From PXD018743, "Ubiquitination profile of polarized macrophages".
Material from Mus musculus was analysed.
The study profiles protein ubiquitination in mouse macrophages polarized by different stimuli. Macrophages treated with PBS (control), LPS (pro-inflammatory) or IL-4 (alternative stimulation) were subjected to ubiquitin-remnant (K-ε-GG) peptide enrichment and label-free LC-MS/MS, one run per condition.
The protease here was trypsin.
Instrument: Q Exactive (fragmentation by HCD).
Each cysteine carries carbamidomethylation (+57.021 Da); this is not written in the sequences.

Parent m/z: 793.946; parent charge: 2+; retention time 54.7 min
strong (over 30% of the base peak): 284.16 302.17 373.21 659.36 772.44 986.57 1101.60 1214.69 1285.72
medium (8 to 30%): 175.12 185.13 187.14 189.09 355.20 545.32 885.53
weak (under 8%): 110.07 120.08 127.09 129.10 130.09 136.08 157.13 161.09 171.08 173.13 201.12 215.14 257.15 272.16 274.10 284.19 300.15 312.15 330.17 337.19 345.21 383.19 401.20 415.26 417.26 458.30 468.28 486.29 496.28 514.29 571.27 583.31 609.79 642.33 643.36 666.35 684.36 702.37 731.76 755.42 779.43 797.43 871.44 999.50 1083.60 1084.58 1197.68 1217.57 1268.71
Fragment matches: y8 = 1101.60, y5 = 772.44, b4 = 373.21, b3-H2O = 284.16, y9 = 1214.69, y4 = 659.36, b3 = 302.17, y10 = 1285.72, y7 = 986.57, y6 = 885.53, b2 = 189.09, b4-H2O = 355.20, y1 = 175.12, y3 = 545.32, internal-IA = 185.13, internal-TI-CO = 187.14, y8-NH3 = 1084.58, b7-H2O = 684.36, a2 = 161.09, internal-AIDT = 401.20, b5 = 486.29, b5-H2O = 468.28, b7 = 702.37, a4 = 345.21, internal-IA-CO = 157.13, y10^2+ = 643.36, internal-IDT-H2O = 312.15, internal-AID = 300.15, b2-H2O = 171.08, y5-NH3 = 755.42, internal-SIA = 272.16, y2 = 417.26, internal-IDT = 330.17, b8-H2O = 797.43, a5 = 458.30, y8-H2O = 1083.60, internal-TI = 215.14, internal-SI = 201.12, b6-H2O = 583.31, y4-NH3 = 642.33, internal-SI-CO = 173.13
ID: TSIAIDTIINQK(gg)R (secure, 99%)
Modifications: a diglycine remnant of ubiquitin on K12; Molecular formula: C67H119N21O23; Calculated monoisotopic mass: 1585.8788 Da; Bond coverage: 11 of 12; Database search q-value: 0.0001; Species: Mus musculus; Precursor neutral mass: 1585.877 Da; Stretches of unproven order: T1-S2